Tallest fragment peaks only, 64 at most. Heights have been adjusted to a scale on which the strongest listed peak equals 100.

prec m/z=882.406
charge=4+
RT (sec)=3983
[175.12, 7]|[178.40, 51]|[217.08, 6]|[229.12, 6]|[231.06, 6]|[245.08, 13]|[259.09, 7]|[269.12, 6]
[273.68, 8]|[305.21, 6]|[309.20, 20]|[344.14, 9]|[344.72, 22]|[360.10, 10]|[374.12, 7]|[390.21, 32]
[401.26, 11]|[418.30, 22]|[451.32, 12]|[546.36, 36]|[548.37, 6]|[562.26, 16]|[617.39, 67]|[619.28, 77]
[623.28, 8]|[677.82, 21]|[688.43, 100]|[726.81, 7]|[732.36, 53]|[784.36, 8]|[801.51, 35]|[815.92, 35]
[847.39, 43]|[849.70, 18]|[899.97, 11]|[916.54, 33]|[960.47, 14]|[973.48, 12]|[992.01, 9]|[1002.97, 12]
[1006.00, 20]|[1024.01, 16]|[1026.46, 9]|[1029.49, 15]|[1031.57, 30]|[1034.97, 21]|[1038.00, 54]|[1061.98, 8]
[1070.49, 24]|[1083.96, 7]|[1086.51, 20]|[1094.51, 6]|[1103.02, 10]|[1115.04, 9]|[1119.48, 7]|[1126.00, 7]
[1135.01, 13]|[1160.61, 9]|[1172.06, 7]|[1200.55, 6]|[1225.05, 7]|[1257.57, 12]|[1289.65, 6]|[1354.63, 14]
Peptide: [+304.2071]-LQAALDDEEAGGRPAM[+15.9949]EPGNGS[+79.9663]LDLGGDSAGR
ID confidence: 99%
Could also be: none close
Elemental formula: C134[13C]7H230N41[15N]2O58PS | Monoisotopic mass: 3525.6004 Da | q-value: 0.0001 | Protein: Heterogeneous nuclear ribonucleoprotein U (HNRNPU, Q00839) | Residues whose order the peaks leave open: G11-R13, P14-A15, P18-G19, G21-S22, G27-D28, S29-G31
Marked peaks: b4 688.43 | y7 619.28 | b3 617.39 | b17++ 1038.00 | y8 732.36 | y9 847.39 | b2 546.36 | b13++ 815.92 | b5 801.51 | b6 916.54 | y4 390.21 | b7 1031.57 | y23-H3PO4++ 1070.49 | b1 418.30 | y22-H3PO4++ 1034.97 | y15-H3PO4++ 677.82 | y6 562.26 | y11-H3PO4 1029.49 | y15-H3PO4 1354.63 | y10 960.47 | internal DE 245.08 | y24-H3PO4++ 1135.01 | b16++ 973.48 | y14-H3PO4 1257.57 | b15++ 899.97 | internal DDE 360.10 | internal LDD 344.14 | b19++ 1115.04 | b8 1160.61 | y23++ 1119.48 | y1 175.12 | y22++ 1083.96 | b20++ 1172.06 | internal DEE 374.12 | y15++ 726.81 | internal EE 259.09 | intact tag 305.21 | b9 1289.65 | internal DE-CO 217.08 | internal LD 229.12 | internal DD 231.06 | internal PGN 269.12

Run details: The sample comes from Homo sapiens. Conditions of this sample: extract: phosphopeptide enrichment (Fe-NTA). The protease here was trypsin. Mass spectrometer Orbitrap Fusion Lumos, fragmentation HCD.